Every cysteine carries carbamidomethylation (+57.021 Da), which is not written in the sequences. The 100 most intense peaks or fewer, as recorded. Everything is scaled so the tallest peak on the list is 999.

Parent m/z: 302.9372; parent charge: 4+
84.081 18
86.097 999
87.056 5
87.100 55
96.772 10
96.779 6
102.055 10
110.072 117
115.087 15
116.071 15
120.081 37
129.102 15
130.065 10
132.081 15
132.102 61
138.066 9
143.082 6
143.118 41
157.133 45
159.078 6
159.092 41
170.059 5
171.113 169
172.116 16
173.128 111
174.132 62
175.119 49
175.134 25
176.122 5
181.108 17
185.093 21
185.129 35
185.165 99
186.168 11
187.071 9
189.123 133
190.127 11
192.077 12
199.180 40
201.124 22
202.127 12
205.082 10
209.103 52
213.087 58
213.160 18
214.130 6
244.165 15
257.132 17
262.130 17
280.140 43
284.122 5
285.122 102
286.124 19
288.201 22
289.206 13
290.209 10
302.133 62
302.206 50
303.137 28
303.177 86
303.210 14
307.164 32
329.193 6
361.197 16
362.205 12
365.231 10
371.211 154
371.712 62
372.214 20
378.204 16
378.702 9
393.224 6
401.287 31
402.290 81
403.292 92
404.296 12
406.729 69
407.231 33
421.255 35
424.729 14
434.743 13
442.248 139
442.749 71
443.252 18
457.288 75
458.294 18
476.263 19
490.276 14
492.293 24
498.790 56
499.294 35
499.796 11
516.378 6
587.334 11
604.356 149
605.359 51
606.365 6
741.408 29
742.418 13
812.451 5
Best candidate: VLLAAHFGRPK - high
PTMs: none; Chemical formula: C57H93N17O12; Theoretical neutral mass: 1207.7190 Da; Share of listed intensity explained: 59%; Bonds covered: 7 of 10; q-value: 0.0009; Observed mass: 1207.720 Da
Assignments: immonium K-NH3 = 84.081, immonium L/I = 86.097, immonium L/I iso1 = 87.100, immonium H = 110.072, internal AA-CO = 115.087, immonium F = 120.081, y1-H2O = 129.102, internal AA = 143.082, internal LA-CO = 157.133, internal AH-CO = 181.108, internal LA = 185.129, a2 = 185.165, a2 iso1 = 186.168, internal AH = 209.103, b2 = 213.160, internal GR = 214.130, y2 = 244.165, internal AAH = 280.140, internal FGR = 361.197, y6^2+ = 371.211, y6^2+ iso1 = 371.712, y6^2+ iso2 = 372.214, internal LAAH = 393.224, y7^2+ = 406.729, y7^2+ iso1 = 407.231, y8^2+ = 442.248, y8^2+ iso1 = 442.749, y8^2+ iso2 = 443.252, y4 = 457.288, y4 iso1 = 458.294, y9-NH3^2+ = 490.276, y9^2+ = 498.790, y9^2+ iso1 = 499.294, y9^2+ iso2 = 499.796, y5-NH3 = 587.334, y5 = 604.356, y5 iso1 = 605.359, y5 iso2 = 606.365, y6 = 741.408, y6 iso1 = 742.418, y7 = 812.451

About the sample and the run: Protease used: trypsin. Fragmentation by HCD; spectra measured on Q Exactive.